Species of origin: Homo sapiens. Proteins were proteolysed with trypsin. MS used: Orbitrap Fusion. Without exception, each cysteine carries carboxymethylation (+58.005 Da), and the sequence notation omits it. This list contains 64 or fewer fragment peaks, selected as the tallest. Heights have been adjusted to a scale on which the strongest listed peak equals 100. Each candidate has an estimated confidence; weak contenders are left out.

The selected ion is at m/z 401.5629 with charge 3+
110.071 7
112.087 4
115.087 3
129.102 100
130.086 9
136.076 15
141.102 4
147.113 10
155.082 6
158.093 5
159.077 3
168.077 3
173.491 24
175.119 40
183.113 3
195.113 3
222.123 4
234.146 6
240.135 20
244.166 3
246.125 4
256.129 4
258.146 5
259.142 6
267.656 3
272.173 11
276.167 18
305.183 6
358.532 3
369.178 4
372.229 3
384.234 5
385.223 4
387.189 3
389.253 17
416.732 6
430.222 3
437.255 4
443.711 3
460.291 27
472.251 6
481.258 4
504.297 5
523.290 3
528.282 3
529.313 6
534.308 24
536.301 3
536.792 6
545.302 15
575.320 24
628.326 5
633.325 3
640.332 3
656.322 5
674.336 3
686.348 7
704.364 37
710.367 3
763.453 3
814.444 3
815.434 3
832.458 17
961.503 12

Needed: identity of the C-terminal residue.
Arginine (R)

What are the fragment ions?
175.119 (y1), 276.167 (y2), 389.253 (y3), 460.291 (y4), 575.320 (y5), 704.364 (y6), 832.458 (y7), 416.732 (y7(2+)), 961.503 (y8), 481.258 (y8(2+)), 545.302 (y9(2+)), 814.444 (b7), 158.093 (y1-NH3), 259.142 (y2-NH3), 372.229 (y3-NH3), 686.348 (y6-H2O), 815.434 (y7-NH3), 472.251 (y8-H2O(2+)), 536.301 (y9-H2O(2+)), 536.792 (y9-NH3(2+)), 240.135 (KE-H2O internal), 258.146 (KE internal), 369.178 (EKE-H2O internal), 387.189 (EKE internal), 112.087 (R-NH3 immonium)

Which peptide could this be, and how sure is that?
1. LKEKEDALTR (prob. 99%)